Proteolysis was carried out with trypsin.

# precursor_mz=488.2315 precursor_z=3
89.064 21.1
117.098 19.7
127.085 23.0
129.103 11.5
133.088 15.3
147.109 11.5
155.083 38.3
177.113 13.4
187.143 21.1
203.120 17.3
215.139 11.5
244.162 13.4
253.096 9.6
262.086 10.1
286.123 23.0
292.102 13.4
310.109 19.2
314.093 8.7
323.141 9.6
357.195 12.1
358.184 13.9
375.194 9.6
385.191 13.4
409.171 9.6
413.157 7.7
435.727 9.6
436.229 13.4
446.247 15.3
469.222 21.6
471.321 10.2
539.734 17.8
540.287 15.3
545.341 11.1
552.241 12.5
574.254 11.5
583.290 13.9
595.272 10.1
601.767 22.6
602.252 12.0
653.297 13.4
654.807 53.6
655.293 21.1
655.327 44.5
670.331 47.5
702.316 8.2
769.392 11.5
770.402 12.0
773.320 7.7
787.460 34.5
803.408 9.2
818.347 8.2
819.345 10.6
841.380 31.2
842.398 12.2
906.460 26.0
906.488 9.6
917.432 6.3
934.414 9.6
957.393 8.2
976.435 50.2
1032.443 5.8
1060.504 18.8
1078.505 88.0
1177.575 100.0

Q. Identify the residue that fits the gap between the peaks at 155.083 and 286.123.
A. The match is methionine (M): gap 131.040, residue mass 131.040.

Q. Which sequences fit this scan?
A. GPMVGN[Deamidated]HVSHANNK
Estimated confidence: highly likely
Alternative assignments: none in contention

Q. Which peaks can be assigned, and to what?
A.
375.194	y3+
583.290	y5+
670.331	y6+
769.392	y7+
906.460	y8+
1078.505	y10+
1177.575	y11+
654.807	y12++
155.083	b2+
286.123	b3+
385.191	b4+
601.767	b12++
129.103	y1-H2O+
653.297	y6-NH3+
1060.504	y10-H2O+
127.085	a2+
357.195	a4+

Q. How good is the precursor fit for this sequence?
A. The m/z should be 488.2334 in theory, so the error is -3.8 ppm.

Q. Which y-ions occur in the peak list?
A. y3, y5, y6, y7, y8, y10, y11 and y12.

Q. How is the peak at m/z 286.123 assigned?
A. m/z 286.123 = b3+; the first 3 residues (GPM), charge 1+.

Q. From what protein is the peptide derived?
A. Large ribosomal subunit protein bL28 (rpmB, A0A086RV70, Helicobacter pylori), residues 11 to 24.